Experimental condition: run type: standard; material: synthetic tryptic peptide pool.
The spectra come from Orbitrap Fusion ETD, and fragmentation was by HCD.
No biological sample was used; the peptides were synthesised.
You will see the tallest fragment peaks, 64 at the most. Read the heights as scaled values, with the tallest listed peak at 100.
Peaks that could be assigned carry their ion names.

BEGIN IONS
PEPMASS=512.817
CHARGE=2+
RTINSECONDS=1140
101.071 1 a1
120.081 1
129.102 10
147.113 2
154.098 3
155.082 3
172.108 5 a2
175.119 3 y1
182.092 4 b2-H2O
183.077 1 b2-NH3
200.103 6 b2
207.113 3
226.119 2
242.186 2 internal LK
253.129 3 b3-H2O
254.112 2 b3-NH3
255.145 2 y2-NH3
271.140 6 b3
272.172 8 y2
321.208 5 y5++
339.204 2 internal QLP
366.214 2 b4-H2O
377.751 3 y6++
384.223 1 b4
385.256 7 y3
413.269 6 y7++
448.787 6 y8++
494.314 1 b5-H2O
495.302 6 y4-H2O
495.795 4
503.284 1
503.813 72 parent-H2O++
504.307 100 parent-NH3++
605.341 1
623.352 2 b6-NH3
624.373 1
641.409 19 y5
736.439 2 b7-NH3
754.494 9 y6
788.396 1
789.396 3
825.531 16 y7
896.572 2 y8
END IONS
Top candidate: QAALKQLPR
Confidence: 99%
Formula: C45H81N15O12; Share of listed intensity explained: 90%; Bonds covered: 7 of 8; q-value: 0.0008; Precursor neutral mass: 1023.619 Da; Order taken from the database: K5-Q6